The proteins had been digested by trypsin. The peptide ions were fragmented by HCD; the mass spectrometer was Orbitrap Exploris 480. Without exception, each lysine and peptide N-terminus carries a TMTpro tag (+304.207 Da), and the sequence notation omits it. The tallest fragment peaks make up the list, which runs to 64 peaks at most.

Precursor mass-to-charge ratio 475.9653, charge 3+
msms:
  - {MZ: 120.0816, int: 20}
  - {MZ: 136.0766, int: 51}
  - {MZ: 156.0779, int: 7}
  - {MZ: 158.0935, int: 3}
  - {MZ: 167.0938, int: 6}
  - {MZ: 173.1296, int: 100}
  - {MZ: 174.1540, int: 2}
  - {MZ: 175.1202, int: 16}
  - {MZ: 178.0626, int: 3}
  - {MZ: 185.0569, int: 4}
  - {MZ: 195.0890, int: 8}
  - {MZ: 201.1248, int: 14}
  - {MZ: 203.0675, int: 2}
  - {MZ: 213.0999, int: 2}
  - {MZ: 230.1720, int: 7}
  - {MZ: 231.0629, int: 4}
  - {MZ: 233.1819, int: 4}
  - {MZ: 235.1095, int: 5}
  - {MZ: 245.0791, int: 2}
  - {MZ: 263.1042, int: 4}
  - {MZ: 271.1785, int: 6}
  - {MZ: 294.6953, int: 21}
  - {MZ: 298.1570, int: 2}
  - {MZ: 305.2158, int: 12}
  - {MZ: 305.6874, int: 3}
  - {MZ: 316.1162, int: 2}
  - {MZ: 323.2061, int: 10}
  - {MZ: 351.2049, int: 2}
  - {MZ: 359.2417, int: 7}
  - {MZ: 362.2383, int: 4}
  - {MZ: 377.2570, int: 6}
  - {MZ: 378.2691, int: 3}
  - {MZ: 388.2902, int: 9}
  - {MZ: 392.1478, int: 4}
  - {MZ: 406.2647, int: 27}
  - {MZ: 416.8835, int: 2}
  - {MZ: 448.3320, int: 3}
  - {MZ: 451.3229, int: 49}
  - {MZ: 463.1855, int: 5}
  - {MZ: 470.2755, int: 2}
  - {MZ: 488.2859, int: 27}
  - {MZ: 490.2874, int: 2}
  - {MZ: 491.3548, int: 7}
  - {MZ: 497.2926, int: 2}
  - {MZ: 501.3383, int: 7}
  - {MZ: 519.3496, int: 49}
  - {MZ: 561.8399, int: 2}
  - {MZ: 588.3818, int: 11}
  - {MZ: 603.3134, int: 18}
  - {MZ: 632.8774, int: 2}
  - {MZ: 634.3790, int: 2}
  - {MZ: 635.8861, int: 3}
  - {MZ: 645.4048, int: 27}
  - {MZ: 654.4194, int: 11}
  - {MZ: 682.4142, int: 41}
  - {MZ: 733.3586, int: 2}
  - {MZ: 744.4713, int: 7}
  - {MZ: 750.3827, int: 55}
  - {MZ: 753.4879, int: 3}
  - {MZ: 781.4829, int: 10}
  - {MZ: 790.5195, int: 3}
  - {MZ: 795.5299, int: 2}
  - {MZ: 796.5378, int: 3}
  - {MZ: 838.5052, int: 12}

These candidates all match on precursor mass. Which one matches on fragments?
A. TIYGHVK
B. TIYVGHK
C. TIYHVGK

B: TIYVGHK.

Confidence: confident, 99%
Peaks accounted for:
Imm-Y: 136.0766
GH-CO internal: 167.0938
GH internal: 195.0890
y2++: 294.6953
intact tag: 305.2158
y3++: 323.2061
a1+: 378.2691
b1+: 406.2647
y1+: 451.3229
b6++: 488.2859
a2+: 491.3548
b2-H2O+: 501.3383
b2+: 519.3496
y2+: 588.3818
y3+: 645.4048
a3+: 654.4194
b3+: 682.4142
y4+: 744.4713
a4+: 753.4879
b4+: 781.4829
b5+: 838.5052